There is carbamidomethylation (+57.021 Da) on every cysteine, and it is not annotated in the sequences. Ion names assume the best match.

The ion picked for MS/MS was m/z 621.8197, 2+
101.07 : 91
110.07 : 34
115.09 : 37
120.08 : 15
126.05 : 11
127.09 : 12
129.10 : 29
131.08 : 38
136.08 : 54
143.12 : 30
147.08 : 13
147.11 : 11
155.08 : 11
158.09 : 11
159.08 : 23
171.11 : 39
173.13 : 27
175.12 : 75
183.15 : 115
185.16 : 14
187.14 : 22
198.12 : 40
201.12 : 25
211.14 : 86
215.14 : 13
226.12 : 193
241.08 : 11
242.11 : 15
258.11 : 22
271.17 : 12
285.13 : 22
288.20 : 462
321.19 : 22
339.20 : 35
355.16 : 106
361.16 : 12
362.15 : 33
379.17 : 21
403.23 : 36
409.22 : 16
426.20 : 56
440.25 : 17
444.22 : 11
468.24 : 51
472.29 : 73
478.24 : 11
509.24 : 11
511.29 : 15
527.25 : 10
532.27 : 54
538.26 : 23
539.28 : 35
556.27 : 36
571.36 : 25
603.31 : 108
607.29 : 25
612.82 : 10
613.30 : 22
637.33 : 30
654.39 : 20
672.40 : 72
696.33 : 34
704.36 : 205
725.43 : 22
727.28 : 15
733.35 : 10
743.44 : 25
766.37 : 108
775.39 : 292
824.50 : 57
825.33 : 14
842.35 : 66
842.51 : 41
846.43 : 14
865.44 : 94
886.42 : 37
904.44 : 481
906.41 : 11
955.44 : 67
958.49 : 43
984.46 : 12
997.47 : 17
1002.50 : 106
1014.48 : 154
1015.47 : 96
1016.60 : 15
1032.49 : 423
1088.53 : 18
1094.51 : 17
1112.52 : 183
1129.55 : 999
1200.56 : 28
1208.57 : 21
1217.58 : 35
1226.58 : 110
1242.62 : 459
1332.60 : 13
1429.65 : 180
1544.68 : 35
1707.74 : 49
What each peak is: y1 +R = 175.12; y2 +L = 288.20; y3 +D = 403.23; y4 +E = 532.27; y5 +A = 603.31; y6 +T = 704.36; y7 +A = 775.39; y8 +E = 904.44; y9 +Q = 1032.49; y10 +P = 1129.55; b2 +LP = 211.14; b3 +Q = 339.20; b4 +E = 468.24; b5 +A = 539.28; b9 = 955.44; y1-17 = 158.09; y2-17 = 271.17; y8-18 = 886.42; y9-18 = 1014.48; y9-17 = 1015.47; y10-17 = 1112.52; y10-18(2+) = 556.27; b3-18 = 321.19; a2 = 183.15; a4 = 440.25; a5 = 511.29; prec-18(2+) = 612.82; prec-17(2+) = 613.30; prec = 1242.62; int. PQ-28 = 198.12; int. PQ = 226.12; int. QE = 258.11; int. PQE = 355.16; int. PQEA = 426.20; int. PQEAT = 527.25; imm Q = 101.07
Match: LPQEATAEDLR, confident
PTMs: none
Chemical formula: C52H87N15O20
Calculated monoisotopic mass: 1241.6252 Da
Share of listed intensity explained: 71%
Backbone bonds with an ion: 10 of 10
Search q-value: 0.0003
Observed mass: 1241.625 Da
Order taken from the database: none

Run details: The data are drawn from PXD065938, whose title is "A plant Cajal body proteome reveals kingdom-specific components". The sample was sourced from Nicotiana benthamiana. The sample: material: leaf nuclear fractions and isolated Cajal bodies; extract: fluorescence-activated sorted nuclei and particles, crosslink reversed; method: label-free, Orbitrap Exploris 480, top20 HCD; pooled peak list. Cleaved with trypsin. The software merged each recognised isotope cluster into one peak at charge 1.